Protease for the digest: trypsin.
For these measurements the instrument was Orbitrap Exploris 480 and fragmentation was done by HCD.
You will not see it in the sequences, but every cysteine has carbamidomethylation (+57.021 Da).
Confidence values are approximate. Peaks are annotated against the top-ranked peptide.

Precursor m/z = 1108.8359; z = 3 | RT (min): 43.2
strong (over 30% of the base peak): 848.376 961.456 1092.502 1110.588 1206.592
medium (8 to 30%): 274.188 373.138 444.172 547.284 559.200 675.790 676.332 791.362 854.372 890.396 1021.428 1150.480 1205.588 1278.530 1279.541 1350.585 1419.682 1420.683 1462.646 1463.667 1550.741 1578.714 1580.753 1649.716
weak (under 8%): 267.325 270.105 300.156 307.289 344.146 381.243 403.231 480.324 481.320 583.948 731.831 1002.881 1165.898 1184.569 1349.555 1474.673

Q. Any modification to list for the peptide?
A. No reportable modification.

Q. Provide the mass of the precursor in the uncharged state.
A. 3323.486 Da, i.e. (m/z − 1.00728) × 3.

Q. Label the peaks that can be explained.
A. 274.19 [y2 +VR] | 403.23 [y3 +E] | 547.28 [y5 +GS] | 676.33 [y6 +E] | 791.36 [y7 +D] | 848.38 [y8 +G] | 961.46 [y9 +L] | 1092.50 [y10 +M] | 1205.59 [y11 +I] | 1419.68 [y13 +DV] | 890.40 [b8] | 1021.43 [b9 +M] | 1150.48 [b10 +E] | 1278.53 [b11 +Q] | 1349.56 [b12 +A] | 1462.65 [b13 +I] | 300.16 [int(AID)] | 344.15 [int(EDV)] | 373.14 [int(EDQ)] | 1206.59 [y11 M+1] | 1279.54 [b11 M+1] | 1420.68 [y13 M+1]

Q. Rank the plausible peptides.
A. YGPSEDQLMEQAIDAGAEDVIMLGDEGSEVR (confidence 99%)

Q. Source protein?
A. Probable transcriptional regulatory protein MXAN_4974 (MXAN_4974, Q1D2J3), residues 144 to 174.

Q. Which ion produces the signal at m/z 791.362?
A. That's y7 at m/z 791.362, in other words the last 7 residues (DEGSEVR), charge 1+.

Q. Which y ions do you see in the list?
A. y2, y3, y5, y6, y7, y8, y9, y10, y11 and y13.